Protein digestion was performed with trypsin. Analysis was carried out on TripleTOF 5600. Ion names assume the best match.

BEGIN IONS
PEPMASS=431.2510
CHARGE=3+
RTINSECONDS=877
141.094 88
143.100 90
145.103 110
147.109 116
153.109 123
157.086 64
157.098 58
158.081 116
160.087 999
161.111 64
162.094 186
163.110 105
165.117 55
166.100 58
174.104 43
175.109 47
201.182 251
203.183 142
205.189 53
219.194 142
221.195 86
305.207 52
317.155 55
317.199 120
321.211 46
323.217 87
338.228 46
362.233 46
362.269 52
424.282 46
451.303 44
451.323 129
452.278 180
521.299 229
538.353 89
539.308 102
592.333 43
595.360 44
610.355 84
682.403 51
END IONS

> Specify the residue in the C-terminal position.
That is lysine (K).

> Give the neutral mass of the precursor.
Subtract 1.00728 from the m/z and multiply the result by 3: 1290.731 Da.

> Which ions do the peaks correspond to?
451.323,y1 +K[iTRAQ8plex]
538.353,y2 +S
595.360,y3 +G
682.403,y4 +S
452.278,b1 +[iTRAQ8plex]-F
539.308,b2 +S
610.355,b3 +A
521.299,b2-H2O
592.333,b3-H2O
424.282,a1

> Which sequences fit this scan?
[iTRAQ8plex]-FSASGSK[iTRAQ8plex]
Certainty: very strong

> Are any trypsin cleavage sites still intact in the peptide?
No missed cleavages.

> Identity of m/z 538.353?
The ion y2 gives the peak at m/z 538.353; it corresponds to the last 2 residues (SK), charge 1+.

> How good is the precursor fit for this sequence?
The calculated value is m/z 431.2537, and the resulting error is -6.3 ppm.